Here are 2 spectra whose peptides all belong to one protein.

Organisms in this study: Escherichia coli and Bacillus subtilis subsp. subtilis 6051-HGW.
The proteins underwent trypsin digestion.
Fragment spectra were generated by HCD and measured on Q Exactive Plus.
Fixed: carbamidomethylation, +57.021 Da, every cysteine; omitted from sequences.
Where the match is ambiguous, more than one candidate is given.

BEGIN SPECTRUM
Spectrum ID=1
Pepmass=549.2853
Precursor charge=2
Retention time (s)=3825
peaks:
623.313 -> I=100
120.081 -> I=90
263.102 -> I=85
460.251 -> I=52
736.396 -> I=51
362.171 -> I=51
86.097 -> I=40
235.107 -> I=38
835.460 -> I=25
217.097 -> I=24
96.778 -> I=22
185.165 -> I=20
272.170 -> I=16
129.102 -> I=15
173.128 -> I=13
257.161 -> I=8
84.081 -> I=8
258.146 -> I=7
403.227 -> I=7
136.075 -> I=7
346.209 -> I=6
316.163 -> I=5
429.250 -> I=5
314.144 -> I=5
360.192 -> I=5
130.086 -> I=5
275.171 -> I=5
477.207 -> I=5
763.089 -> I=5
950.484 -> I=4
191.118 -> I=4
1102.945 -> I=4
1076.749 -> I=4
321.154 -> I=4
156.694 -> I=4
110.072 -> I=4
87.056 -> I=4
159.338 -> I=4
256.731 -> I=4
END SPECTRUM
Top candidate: FDVIYGGAQK (confidence 0.99)
Matched peaks: 84.081 -> imm. K-NH3 | 86.097 -> imm. L/I | 120.081 -> imm. F | 129.102 -> y1-H2O | 130.086 -> y1-NH3 | 136.075 -> imm. Y | 235.107 -> a2 | 257.161 -> y2-H2O | 258.146 -> y2-NH3 | 263.102 -> b2 | 275.171 -> y2 | 314.144 -> internal-GGAQ | 346.209 -> y3 | 360.192 -> y7-NH3++ | 362.171 -> b3 | 403.227 -> y4 | 460.251 -> y5 | 623.313 -> y6 | 736.396 -> y7 | 835.460 -> y8 | 950.484 -> y9

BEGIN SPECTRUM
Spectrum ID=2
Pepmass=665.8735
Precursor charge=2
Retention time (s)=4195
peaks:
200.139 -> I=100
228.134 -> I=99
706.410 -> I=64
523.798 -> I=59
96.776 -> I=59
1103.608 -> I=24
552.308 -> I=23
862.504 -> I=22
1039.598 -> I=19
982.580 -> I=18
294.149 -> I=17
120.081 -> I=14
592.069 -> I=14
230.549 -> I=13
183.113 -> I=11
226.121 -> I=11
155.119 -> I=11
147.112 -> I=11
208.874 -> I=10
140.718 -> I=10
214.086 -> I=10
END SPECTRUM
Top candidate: NLGPSGVTVVIM(+15.99)K (confidence 0.99)
Matched peaks: 147.112 -> y1 | 200.139 -> a2 | 228.134 -> b2 | 294.149 -> y2 | 523.798 -> y10++ | 552.308 -> y11++ | 706.410 -> y6 | 862.504 -> y8 | 1103.608 -> y11

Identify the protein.
Phosphoserine aminotransferase (serC, P80862, Bacillus subtilis).

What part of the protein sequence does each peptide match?
FDVIYGGAQK (185-194), NLGPSGVTVVIMK (195-207).

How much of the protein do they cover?
They cover 6% of the protein, 23 of its 359 residues.